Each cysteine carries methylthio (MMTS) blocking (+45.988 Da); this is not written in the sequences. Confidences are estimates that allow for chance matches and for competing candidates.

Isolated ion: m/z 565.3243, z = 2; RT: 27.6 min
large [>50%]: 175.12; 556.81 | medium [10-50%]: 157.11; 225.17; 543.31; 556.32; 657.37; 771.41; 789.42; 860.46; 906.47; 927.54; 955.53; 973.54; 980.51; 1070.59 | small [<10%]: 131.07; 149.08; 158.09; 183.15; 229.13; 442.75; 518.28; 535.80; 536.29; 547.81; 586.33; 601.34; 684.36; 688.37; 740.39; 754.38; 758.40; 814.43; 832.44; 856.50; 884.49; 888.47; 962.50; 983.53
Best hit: RLATSGANLAR
ID confidence: firm, 99%
Chemical formula: C46H84N18O15 | Calculated mass: 1128.6364 Da | Error: -2.0 ppm | Bond coverage: 10 of 10 | From protein: Photosystem I reaction center subunit N, chloroplastic (AXG93_2779s1190, A0A176W4N1) | Residues: 99-109 | Neutral mass: 1128.634 Da | Order taken from the database: none
Peak assignments: 556.81: p-NH3++ | 175.12: y1 | 771.41: b8 | 973.54: y10 | 955.53: b10 | 860.46: y9 | 927.54: a10 | 556.32: p-H2O++ | 157.11: y1-H2O | 657.37: b7 | 789.42: y8 | 884.49: b9 | 856.50: a9 | 158.09: y1-NH3 | 229.13: y2-NH3 | 754.38: b8-NH3 | 688.37: y7 | 442.75: b9++ | 586.33: b6 | 601.34: y6

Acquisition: Source organism: Marchantia polymorpha. Digestion: trypsin. Instrument: Orbitrap Exploris 480; fragmentation: HCD.